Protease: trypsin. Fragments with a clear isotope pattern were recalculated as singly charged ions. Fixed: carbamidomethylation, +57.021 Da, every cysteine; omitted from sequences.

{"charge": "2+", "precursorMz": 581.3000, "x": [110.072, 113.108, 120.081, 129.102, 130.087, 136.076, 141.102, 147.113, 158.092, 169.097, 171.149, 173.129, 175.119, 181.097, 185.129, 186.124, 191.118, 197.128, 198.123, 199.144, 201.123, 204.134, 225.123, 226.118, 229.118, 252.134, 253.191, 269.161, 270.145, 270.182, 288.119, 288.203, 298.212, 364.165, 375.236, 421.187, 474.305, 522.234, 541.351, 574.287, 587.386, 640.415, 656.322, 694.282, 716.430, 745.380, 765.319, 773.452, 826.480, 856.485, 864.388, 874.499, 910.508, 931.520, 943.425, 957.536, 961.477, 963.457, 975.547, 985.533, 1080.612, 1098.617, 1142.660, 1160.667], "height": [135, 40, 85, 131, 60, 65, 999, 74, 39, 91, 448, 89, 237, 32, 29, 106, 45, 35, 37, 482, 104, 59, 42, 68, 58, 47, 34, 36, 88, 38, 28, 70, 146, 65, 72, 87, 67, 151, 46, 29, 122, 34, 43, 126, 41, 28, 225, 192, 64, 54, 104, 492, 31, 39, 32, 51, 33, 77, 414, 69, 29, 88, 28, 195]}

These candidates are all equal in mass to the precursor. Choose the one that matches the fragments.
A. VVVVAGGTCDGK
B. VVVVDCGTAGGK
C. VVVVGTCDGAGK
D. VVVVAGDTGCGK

D

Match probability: 99%
Interpreted peaks:
| m/z | ion |
|---|---|
| 129.102 | y1-H2O |
| 130.087 | y1-NH3 |
| 147.113 | y1 |
| 171.149 | a2 |
| 186.124 | y2-H2O |
| 199.144 | b2 |
| 204.134 | y2 |
| 270.182 | VVA internal |
| 298.212 | b3 |
| 364.165 | y3 |
| 421.187 | y4 |
| 522.234 | y5 |
| 694.282 | y7 |
| 765.319 | y8 |
| 864.388 | y9 |
| 963.457 | y10 |